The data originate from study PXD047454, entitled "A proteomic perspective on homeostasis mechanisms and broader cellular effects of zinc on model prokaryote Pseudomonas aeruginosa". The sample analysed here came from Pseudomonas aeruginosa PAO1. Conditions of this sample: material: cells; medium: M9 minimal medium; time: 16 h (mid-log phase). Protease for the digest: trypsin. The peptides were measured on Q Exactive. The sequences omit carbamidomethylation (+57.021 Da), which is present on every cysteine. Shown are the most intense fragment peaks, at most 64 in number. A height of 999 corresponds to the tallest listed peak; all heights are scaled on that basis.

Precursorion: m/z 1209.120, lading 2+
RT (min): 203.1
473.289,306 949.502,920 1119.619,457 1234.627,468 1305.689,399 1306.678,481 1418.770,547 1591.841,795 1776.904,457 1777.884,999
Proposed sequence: VGNQLEGETALADAVSLFELANR 0.90
Mods: none
Theoretical neutral mass: 2416.2234 Da
Explained intensity: 61%
Source protein: Tetratricopeptide repeat protein (PA1069, Q9I4Q5)
Organism: Pseudomonas aeruginosa
Neutral mass: 2416.225 Da
Stretches of unproven order: V1-E6, G7-A10, A14-V15, S16-E19, L20-R23
Fragment assignments:
473.289,306[y4+] 949.502,920[y8+] 1119.619,457[y10+] 1234.627,468[y11+] 1305.689,399[y12+] 1306.678,481[none] 1418.770,547[y13+] 1591.841,795[none] 1776.904,457[y17+] 1777.884,999[none]